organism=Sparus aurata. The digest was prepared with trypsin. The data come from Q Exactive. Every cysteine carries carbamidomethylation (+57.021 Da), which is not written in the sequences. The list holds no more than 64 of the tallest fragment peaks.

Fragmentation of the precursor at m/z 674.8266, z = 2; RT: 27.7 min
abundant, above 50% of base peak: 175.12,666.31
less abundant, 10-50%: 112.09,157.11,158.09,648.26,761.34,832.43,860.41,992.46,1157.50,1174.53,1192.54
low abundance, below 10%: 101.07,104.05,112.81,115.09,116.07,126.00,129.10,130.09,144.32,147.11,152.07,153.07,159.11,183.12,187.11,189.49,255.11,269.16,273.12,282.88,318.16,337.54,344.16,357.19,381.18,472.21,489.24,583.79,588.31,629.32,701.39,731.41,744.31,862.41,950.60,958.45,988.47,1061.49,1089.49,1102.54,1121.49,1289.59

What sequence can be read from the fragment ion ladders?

The neutral mass of the precursor (m/z 674.8266, 2+) is 1347.639 Da.

Take water plus a proton (19.018) as the start and read the y series from the C-terminus:
y1 175.12: +156.10 = R
y 489.24: +314.12 = maybe Q + W; order not shown
y 588.31: +99.07 = V
y 701.39: +113.08 = L/I
y 832.43: +131.04 = M
y 992.46: +160.03 = C(+57.02)
y 1121.49: +129.03 = E
y 1192.54: +71.05 = A
Gap between the last y ion and the whole peptide (MH+): 156.11 = R

b series, read from the N-terminus, beginning at a proton (1.007):
b 357.19: +356.18 = an unassigned stretch
b 648.26: +291.07 = maybe C(+57.02) + M; order not shown
b 761.34: +113.08 = L/I
b 860.41: +99.07 = V
b 988.47: +128.06 = Q
b 1174.53: +186.06 = maybe W, or A + D, or E + G; order not shown
Going from the last b ion to the whole peptide (MH+ minus water): 156.11 = R

These steps get as far as RAECMLVQ[186.06]R, leaving the gaps open. L = Leu or Ile.

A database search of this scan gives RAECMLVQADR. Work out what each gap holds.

186.06 = AD (calculated 186.064)
Whole peptide: calculated 1347.639 Da, measured 1347.639.

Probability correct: 0.99
Explained peaks:
175.12 → y1+
489.24 → y4+
588.31 → y5+
701.39 → y6+
832.43 → y7+
992.46 → y8+
1121.49 → y9+
1192.54 → y10+
357.19 → b3+
648.26 → b5+
761.34 → b6+
381.18 → b6++
860.41 → b7+
988.47 → b8+
1174.53 → b10+
157.11 → y1-H2O+
158.09 → y1-NH3+
273.12 → y2-NH3+
344.16 → y3-NH3+
472.21 → y4-NH3+
744.31 → b6-NH3+
1157.50 → b10-NH3+
666.31 → precursor-NH3++
101.07 → immonium Q
104.05 → immonium M
112.09 → immonium R-NH3